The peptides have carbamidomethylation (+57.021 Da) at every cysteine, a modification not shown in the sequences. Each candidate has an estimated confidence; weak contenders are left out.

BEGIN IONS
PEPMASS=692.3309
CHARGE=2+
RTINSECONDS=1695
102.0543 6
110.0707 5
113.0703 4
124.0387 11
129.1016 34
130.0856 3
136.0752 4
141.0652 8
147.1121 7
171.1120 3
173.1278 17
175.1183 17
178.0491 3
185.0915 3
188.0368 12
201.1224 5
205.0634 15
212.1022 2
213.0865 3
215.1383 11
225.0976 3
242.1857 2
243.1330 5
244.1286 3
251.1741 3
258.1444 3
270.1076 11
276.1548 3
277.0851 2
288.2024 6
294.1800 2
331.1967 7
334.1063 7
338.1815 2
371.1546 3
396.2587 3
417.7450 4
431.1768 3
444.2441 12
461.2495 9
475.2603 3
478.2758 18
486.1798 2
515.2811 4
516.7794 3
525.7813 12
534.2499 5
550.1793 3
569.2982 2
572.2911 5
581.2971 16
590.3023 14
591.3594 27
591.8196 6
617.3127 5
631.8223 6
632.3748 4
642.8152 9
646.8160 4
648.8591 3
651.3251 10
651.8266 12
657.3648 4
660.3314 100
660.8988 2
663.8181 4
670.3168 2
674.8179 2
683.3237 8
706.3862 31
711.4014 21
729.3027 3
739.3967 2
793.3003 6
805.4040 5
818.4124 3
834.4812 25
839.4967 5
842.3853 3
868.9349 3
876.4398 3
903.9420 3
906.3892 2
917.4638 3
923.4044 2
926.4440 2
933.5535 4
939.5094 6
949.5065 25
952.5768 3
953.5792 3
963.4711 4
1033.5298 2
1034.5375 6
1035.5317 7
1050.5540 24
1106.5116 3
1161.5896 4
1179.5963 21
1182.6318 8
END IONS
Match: GM[Oxidation]ETDKDIW[Trp->Kynurenin]IR
Certainty: fairly high, 90%
PTMs: oxidation on M2 and oxidation to kynurenine on W9; Formula: C58H94N16O21S; Theoretical neutral mass: 1382.6500 Da; Mass error: -2.0 ppm; Share of listed intensity explained: 56%; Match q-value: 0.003; Stretches of unproven order: none
Marked peaks: y1+ = 175.1183, y2+ = 288.2024, y3+ = 478.2758, y4+ = 591.3594, y5+ = 706.3862, y6+ = 834.4812, y6++ = 417.7450, y7+ = 949.5065, y7++ = 475.2603, y8+ = 1050.5540, y8++ = 525.7813, y9+ = 1179.5963, y9++ = 590.3023, y10++ = 663.8181, b2+ = 205.0634, b3+ = 334.1063, b5+ = 550.1793, b7+ = 793.3003, b8+ = 906.3892, y3-NH3+ = 461.2495, y8-NH3+ = 1033.5298, y8-H2O++ = 516.7794, y9-H2O+ = 1161.5896, y9-H2O++ = 581.2971, y10-CH4SO++ = 631.8223, b2-CH4SO+ = 141.0652, b3-CH4SO+ = 270.1076, b4-CH4SO+ = 371.1546, b5-CH4SO+ = 486.1798, b7-CH4SO+ = 729.3027, b8-CH4SO+ = 842.3853, parent-CH4SO++ = 660.3314, parent-H2O++ = 683.3237, imm(E) = 102.0543

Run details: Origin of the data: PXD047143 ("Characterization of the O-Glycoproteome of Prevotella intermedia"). Species sampled: Prevotella intermedia ATCC 25611 = DSM 20706. Conditions of this sample: strain: ATCC 25611. Enzyme: trypsin. Run on Orbitrap Fusion Lumos.